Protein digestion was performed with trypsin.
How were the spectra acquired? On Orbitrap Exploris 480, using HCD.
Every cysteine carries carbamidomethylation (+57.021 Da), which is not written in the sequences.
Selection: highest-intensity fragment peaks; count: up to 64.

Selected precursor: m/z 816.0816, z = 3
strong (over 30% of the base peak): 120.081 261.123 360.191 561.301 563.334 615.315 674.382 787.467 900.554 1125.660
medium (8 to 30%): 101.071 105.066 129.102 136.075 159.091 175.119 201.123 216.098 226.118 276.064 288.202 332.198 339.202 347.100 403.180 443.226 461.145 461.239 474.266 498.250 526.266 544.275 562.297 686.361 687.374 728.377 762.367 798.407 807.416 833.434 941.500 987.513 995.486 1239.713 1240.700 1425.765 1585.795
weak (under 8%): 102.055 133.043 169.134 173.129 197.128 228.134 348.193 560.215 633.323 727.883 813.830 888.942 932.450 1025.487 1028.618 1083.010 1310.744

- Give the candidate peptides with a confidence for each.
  {"[Acetyl]-AFVTTAEVCDANPQLILSGELR": "99%"}

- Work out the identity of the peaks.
  y10 1125.660 | F immonium 120.081 | b2 261.123 | y6 674.382 | y7 787.467 | b3 360.191 | y10++ 563.334 | y8 900.554 | y5 561.301 | b6-H2O 615.315 | b5-H2O 544.275 | y4 474.266 | b4 461.239 | PQ internal 226.118 | y11 1239.713 | b4-H2O 443.226 | a3 332.198 | y1 175.119 | y14 1585.795 | TTAE internal 403.180 | y2 288.202 | Q immonium 101.071 | CDAN internal 461.145 | b7 762.367 | y13 1425.765 | PQL internal 339.202 | CDA internal 347.100 | VT internal 201.123 | CD internal 276.064 | y12 1310.744 | E immonium 102.055 | VT-CO internal 173.129 | b6 633.323 | FVT internal 348.193 | C(cam) immonium 133.043 | y9 1028.618

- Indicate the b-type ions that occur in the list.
  b2, b3, b4, b6 and b7.

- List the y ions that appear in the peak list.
  y1, y2, y4, y5, y6, y7, y8, y9, y10, y11, y12, y13 and y14.

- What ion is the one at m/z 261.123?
  m/z 261.123 = b2; the first 2 residues (AF), charge 1+.